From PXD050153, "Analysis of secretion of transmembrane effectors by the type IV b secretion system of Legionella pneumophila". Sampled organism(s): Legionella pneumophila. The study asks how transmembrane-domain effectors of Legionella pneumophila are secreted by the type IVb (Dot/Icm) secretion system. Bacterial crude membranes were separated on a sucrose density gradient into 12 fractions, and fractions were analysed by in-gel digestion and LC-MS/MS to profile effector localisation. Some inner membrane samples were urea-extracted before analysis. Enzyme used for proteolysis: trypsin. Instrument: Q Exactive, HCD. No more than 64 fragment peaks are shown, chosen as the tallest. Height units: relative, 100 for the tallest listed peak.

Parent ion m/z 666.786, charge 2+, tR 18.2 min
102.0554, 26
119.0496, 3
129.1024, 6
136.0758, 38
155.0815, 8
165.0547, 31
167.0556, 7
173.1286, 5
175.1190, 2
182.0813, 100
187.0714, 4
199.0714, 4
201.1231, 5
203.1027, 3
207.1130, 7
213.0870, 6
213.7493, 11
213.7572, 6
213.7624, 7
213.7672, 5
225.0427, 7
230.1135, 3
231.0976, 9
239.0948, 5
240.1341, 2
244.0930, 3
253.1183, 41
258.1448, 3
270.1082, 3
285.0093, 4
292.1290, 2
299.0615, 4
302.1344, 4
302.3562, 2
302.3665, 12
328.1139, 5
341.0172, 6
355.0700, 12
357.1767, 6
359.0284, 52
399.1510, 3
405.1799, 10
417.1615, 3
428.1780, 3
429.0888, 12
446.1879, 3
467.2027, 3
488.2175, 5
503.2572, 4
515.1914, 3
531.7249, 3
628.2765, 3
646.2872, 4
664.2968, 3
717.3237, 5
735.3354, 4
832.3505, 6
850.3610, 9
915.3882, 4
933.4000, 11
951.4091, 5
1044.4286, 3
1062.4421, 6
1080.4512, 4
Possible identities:
1. LSGM[Oxidation]TGTADTEAY [0.99]
Bonds covered: 9 of 12; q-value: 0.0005; From protein: Protein translocase subunit SecA (secA, Q5ZVH7); Residues: 382-394; Species: Legionella pneumophila; Neutral mass: 1331.557 Da
Peak annotations:
102.0554, 26 Imm-E
119.0496, 3 ?
129.1024, 6 ?
136.0758, 38 Imm-Y
155.0815, 8 ?
165.0547, 31 ?
167.0556, 7 ?
173.1286, 5 a2
175.1190, 2 ?
182.0813, 100 y1
187.0714, 4 internal AD
199.0714, 4 ?
201.1231, 5 b2
203.1027, 3 internal TE-CO
207.1130, 7 ?
213.0870, 6 internal TE-H2O
213.7493, 11 ?
213.7572, 6 ?
213.7624, 7 ?
213.7672, 5 ?
225.0427, 7 ?
230.1135, 3 internal GTA
231.0976, 9 internal TE
239.0948, 5 ?
240.1341, 2 b3-H2O
244.0930, 3 ?
253.1183, 41 y2
258.1448, 3 b3
270.1082, 3 ?
285.0093, 4 ?
292.1290, 2 ?
299.0615, 4 ?
302.1344, 4 internal TEA
302.3562, 2 ?
302.3665, 12 ?
328.1139, 5 ?
341.0172, 6 ?
355.0700, 12 ?
357.1767, 6 ?
359.0284, 52 ?
399.1510, 3 ?
405.1799, 10 b4
417.1615, 3 internal ADTE
428.1780, 3 ?
429.0888, 12 ?
446.1879, 3 ?
467.2027, 3 ?
488.2175, 5 b5-H2O
503.2572, 4 ?
515.1914, 3 ?
531.7249, 3 ?
628.2765, 3 ?
646.2872, 4 b7-H2O
664.2968, 3 b7
717.3237, 5 b8-H2O
735.3354, 4 b8
832.3505, 6 b9-H2O
850.3610, 9 b9
915.3882, 4 ?
933.4000, 11 b10-H2O
951.4091, 5 b10
1044.4286, 3 ?
1062.4421, 6 b11-H2O
1080.4512, 4 b11